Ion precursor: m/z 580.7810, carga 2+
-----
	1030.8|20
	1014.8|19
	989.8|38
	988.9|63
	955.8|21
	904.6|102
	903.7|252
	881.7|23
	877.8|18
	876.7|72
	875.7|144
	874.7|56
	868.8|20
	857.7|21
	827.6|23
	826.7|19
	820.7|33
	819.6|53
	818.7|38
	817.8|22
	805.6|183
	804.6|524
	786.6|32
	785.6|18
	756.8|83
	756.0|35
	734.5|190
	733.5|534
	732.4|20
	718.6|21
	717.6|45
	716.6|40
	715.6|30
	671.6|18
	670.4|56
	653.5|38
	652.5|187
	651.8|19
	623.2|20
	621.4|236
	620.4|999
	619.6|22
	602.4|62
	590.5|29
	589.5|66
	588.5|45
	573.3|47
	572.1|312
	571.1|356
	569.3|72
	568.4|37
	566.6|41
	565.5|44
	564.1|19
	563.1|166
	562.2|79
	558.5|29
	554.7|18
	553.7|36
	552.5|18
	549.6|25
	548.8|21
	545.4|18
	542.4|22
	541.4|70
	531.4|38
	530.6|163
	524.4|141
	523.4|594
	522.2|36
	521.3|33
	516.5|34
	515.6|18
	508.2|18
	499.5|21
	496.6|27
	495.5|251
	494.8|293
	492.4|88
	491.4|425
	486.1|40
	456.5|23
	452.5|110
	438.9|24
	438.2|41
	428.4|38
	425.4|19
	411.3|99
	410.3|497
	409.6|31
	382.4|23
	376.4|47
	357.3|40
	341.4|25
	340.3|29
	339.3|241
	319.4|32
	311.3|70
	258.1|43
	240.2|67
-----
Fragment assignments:
y3 +GSR: 319.4
y4 +G: 376.4
y5 +N(+0.98): 491.4
y6 +E: 620.4
y7 +L: 733.5
y8 +A: 804.6
y9 +V: 903.7
y9(2+): 452.5
b3 +EQV: 357.3
b4 +A: 428.4
b5 +L: 541.4
b6 +E: 670.4
y6-H2O: 602.4
y8-H2O: 786.6
b2-H2O: 240.2
b3-H2O: 339.3
b4-H2O: 410.3
b5-H2O: 523.4
b6-H2O: 652.5
y5 M+1: 492.4
b5 M+1: 542.4
y6 M+1: 621.4
b6 M+1: 671.6
y7 M+1: 734.5
y8 M+1: 805.6
y9 M+1: 904.6
Likeliest peptide: EQVALEN(+0.98)GGSR
Assignment confidence: 0.99
Modified residues: deamidation on N7 | Formula: C46H77N15O20 | Calculated mass: 1159.5469 Da | Precursor mass error: +0.4 ppm | Backbone bonds with an ion: 7 of 10 | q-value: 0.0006 | Measured neutral mass: 1159.547 Da | Residues whose order the peaks leave open: E1-Q2, G9-R11

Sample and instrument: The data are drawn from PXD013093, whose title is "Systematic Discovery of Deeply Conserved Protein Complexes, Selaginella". Origin (species): Selaginella moellendorffii. Sample conditions: run type: fraction series; material: green tissue; extract: native protein extract, size exclusion chromatography; fraction: SEC fraction 23. Digestion: trypsin. The spectra were recorded on Orbitrap Fusion Lumos. Fragments were measured at unit resolution, so match them within 0.5 m/z.